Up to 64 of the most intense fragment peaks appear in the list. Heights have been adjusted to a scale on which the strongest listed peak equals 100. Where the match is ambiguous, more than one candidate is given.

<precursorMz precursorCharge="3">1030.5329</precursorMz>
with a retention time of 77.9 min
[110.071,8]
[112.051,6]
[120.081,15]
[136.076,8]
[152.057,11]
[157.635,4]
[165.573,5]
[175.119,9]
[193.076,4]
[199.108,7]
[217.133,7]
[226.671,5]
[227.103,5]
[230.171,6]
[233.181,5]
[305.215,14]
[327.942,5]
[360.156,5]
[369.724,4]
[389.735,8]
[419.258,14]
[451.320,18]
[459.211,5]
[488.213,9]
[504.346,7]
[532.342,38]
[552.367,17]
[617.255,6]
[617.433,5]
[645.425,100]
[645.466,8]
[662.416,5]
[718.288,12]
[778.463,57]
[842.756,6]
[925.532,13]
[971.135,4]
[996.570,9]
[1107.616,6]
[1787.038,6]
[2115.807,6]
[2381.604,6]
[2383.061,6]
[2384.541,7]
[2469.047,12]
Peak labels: 451.320 y1 | 552.367 y2 | 778.463 y4 | 389.735 y4^2 | 925.532 y5 | 996.570 y6 | 419.258 b1 | 532.342 b2 | 645.425 b3 | 504.346 a2 | 617.433 a3 | 199.108 internal PE-CO | 227.103 internal PE | 360.156 internal PFD | 459.211 internal TIED | 488.213 internal PFDQ | 120.081 imm F | 305.215 intact tag
Shortlist:
#1 [+304.2071]-NLIPFDQM[+15.9949]TIEDLNEAFPETK[+304.2071], 90%
Molecular formula: C126[13C]14H219N27[15N]4O44S
Monoisotopic mass: 3088.5924 Da
Error: -5.0 ppm
Bond coverage: 8 of 20
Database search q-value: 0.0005
Protein match: ATP synthase peripheral stalk subunit d, mitochondrial (ATP5PD, O75947)
Location: 124-144
Protein's organism: Homo sapiens
Neutral mass: 3088.577 Da

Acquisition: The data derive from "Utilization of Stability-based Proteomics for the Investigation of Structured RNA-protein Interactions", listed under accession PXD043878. Derived from Homo sapiens. Sample conditions: strain: LNCaP; material: nuclear lysate. Cleaved with trypsin. The mass spectrometer used was Orbitrap Exploris 480, with HCD as the fragmentation method.